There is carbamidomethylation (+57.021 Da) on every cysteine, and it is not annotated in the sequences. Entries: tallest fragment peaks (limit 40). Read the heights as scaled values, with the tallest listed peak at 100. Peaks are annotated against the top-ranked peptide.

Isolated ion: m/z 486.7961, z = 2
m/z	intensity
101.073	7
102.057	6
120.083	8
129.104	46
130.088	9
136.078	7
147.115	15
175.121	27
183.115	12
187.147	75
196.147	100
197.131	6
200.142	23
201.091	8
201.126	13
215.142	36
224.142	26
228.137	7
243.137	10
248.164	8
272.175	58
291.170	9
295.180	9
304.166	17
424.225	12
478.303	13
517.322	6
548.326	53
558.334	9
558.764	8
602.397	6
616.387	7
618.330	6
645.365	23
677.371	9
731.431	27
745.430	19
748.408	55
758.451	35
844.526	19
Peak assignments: 129.104 y1-H2O, 130.088 y1-NH3, 147.115 y1, 187.147 a2, 197.131 b2-H2O, 215.142 b2, 291.170 y3, 558.334 y6, 645.365 y7, 758.451 y8
First choice: TIISGPISGK
Estimated confidence: high
Modifications: none | Chemical formula: C43H77N11O14 | Precursor error: +12.8 ppm | Explained intensity: 31% | From protein: ATP synthase subunit a (atpB, A0A2R7ZZ38) | Order taken from the database: T1-I2, G5-I7, S8-G9

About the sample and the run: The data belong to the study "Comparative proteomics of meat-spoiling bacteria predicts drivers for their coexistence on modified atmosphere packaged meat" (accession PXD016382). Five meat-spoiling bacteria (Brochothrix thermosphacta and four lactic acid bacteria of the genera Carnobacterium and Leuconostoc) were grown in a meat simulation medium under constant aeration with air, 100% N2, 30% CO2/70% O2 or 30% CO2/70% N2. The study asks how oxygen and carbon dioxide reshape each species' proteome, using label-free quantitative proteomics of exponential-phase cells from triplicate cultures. Sample conditions: material: bacterial cells; medium: meat simulation medium; time: exponential growth phase. For digestion, trypsin was used. MS instrument: Q Exactive HF-X | fragmentation: HCD.